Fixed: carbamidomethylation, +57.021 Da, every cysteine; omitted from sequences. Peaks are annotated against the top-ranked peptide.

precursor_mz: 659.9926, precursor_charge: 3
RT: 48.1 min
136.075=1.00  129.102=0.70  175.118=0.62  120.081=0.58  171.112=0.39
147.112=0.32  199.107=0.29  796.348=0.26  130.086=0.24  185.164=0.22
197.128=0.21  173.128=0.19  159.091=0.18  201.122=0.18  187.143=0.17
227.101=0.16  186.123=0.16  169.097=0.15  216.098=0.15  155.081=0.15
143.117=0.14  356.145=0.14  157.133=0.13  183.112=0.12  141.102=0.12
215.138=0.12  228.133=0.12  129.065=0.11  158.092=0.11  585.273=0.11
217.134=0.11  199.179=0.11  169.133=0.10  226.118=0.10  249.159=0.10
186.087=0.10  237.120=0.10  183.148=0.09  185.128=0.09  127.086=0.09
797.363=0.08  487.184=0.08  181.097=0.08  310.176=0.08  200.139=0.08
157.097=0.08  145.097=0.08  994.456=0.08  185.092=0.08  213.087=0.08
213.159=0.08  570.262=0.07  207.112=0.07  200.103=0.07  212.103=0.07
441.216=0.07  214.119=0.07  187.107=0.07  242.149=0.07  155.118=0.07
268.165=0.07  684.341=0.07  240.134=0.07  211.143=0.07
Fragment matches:
- 147.112: y1 +K
- 310.176: y2 +Y
- 441.216: y3 +M
- 570.262: y4 +E
- 796.348: y6 +PE
- 994.456: y8 +PT
- 186.123: b2 +KG
- 129.102: y1-18
- 130.086: y1-17
- 169.097: b2-17
- 356.145: PEE internal
- 487.184: PEEM internal
- 136.075: imm. Y
Match: KGHYLNVTAPTPEEMYK
Posterior probability: 90%
PTMs: none
Formula: C89H136N22O27S
Calculated monoisotopic mass: 1976.9666 Da
Explained intensity: 33%
Precursor neutral mass: 1976.956 Da
Residues whose order the peaks leave open: K1-G2, H3-A9, P10-T11, P12-E13

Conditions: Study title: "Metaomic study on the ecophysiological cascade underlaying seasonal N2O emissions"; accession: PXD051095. Experimental condition: organism: wastewater treatment plant microbial community; extract: total protein, tryptic peptides. Protease used: trypsin. Instrument: Q Exactive Plus (fragmentation by HCD).